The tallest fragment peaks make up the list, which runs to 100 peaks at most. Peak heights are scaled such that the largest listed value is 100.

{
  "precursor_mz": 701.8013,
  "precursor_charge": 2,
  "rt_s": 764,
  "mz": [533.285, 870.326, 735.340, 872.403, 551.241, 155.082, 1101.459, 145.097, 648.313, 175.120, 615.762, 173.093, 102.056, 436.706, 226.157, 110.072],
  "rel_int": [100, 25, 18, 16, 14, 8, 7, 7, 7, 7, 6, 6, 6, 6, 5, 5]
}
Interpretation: ATEGGDHSDPNFR (prob. 99%)
Monoisotopic mass: 1401.5909 Da | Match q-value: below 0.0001 | Source protein: Glycoside hydrolase, family 25 (Pden_2185, A1B433) | Position in protein: 85-97 | Observed mass: 1401.588 Da
Annotated peaks: 533.29 y4 | 870.33 b9 | 735.34 y6 | 872.40 y7 | 551.24 y10++ | 155.08 b2-H2O | 145.10 a2 | 648.31 y5 | 175.12 y1 | 615.76 y11++ | 173.09 b2 | 102.06 imm E | 436.71 y7++ | 110.07 imm H

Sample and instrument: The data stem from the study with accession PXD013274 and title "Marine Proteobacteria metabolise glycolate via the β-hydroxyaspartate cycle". Taxonomy: Paracoccus denitrificans PD1222. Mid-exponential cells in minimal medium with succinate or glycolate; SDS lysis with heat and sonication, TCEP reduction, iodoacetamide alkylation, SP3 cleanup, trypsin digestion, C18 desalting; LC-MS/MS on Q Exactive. The sample: strain: PD1222; material: cells; time: mid-exponential phase; extract: SDS lysate, tryptic peptides (SP3). The protein sample was treated with trypsin for digestion. The spectra were recorded on Q Exactive.